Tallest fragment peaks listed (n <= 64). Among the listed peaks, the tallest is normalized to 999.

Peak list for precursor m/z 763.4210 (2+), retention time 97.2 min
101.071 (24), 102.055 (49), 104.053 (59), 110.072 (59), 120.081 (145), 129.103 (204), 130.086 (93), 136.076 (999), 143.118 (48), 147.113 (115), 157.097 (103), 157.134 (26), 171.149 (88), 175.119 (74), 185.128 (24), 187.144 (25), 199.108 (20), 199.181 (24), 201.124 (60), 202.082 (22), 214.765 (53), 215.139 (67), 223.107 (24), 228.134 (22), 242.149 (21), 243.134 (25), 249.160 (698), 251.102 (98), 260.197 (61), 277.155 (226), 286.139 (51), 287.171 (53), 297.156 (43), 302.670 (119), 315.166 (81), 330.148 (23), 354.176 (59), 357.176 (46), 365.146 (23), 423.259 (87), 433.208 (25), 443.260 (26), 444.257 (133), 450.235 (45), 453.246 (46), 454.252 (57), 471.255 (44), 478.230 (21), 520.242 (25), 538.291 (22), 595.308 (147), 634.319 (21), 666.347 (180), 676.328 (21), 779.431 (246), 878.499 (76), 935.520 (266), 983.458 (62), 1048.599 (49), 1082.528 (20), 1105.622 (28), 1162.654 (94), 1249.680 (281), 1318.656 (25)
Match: IYSGGLGVLAGDYIK
P(correct): 65%
Also possible: IYSGGLGVLAGDYLK 35%
The I/L forms fit the peaks equally well.
Fragment assignments for the leading candidate:
129.103  y1-H2O+
130.086  y1-NH3+
136.076  imm Y
147.113  y1+
157.097  internal GV
157.134  internal LA-CO
185.128  internal LA
202.082  internal SGG
223.107  internal YS-CO
228.134  internal GGL
242.149  internal LAG
249.160  a2+
251.102  internal YS
260.197  y2+
277.155  b2+
315.166  internal SGGL
357.176  internal LAGD
365.146  internal YSGG
423.259  y3+
450.235  a5+
478.230  b5+
538.291  y4+
595.308  y5+
666.347  y6+
779.431  y7+
878.499  y8+
935.520  y9+
1048.599  y10+
1105.622  y11+
1162.654  y12+
1249.680  y13+

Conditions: Faecal microbial cells extracted in phosphate/Tween buffer, SDS lysis with bead beating, acetone/methanol precipitation, LysC/trypsin digestion, C18 StageTips; EASY-nLC 1200 with 20 cm C18 column, 113 min gradient, Q Exactive HF top-12 DDA with HCD. The sample: organism: mouse gut metagenome; material: faeces. Digestion of the proteins employed trypsin. Tandem mass spectra were obtained on Q Exactive HF by means of HCD fragmentation.